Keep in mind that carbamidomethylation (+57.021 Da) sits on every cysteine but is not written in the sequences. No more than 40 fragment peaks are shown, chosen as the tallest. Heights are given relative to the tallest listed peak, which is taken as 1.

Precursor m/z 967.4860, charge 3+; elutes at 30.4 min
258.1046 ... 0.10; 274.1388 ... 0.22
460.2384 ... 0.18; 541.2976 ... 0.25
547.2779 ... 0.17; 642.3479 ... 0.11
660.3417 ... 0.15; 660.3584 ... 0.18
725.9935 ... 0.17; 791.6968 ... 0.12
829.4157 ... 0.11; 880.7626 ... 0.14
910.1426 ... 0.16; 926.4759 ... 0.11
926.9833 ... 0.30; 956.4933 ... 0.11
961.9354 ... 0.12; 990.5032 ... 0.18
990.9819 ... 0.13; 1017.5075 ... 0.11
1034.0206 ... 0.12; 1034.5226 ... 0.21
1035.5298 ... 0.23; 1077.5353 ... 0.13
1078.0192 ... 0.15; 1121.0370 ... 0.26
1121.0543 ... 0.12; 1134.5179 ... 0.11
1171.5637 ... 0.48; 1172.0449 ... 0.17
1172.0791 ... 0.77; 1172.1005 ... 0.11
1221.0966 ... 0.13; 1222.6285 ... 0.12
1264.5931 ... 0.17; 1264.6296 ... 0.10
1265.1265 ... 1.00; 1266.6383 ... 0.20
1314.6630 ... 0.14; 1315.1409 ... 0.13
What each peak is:
y22^2	1171.5637
b6-18	541.2976
b3	274.1388
y19^2 13C	1034.5226
b5	460.2384
b7	660.3584
y18^2	990.5032
y10-17^2	547.2779
y20^2	1077.5353
y23^2	1221.0966
y19^2	1034.0206
y21^2	1121.0543
b7-18	642.3479
y17^2	926.4759
y9-17	956.4933
y24^2	1264.6296
Sequences that fit: {"SSVVSVTSSSQPVTCNVAHPATNTKVDK": "90%"}
Modified residues: only the fixed ones
Precursor mass error: +0.6 ppm
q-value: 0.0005
Precursor neutral mass: 2899.436 Da
Cleavage: one end was not made by the enzyme

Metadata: The sample under study is from Candidatus Lokiarchaeum ossiferum. Experimental condition: material: formaldehyde-crosslinked cell lysate; treatment: anti-Lokiactin antibody pull-down; extract: immunoprecipitation, on-bead digest. Peptides were generated by digestion with trypsin. The instrument was timsTOF HT.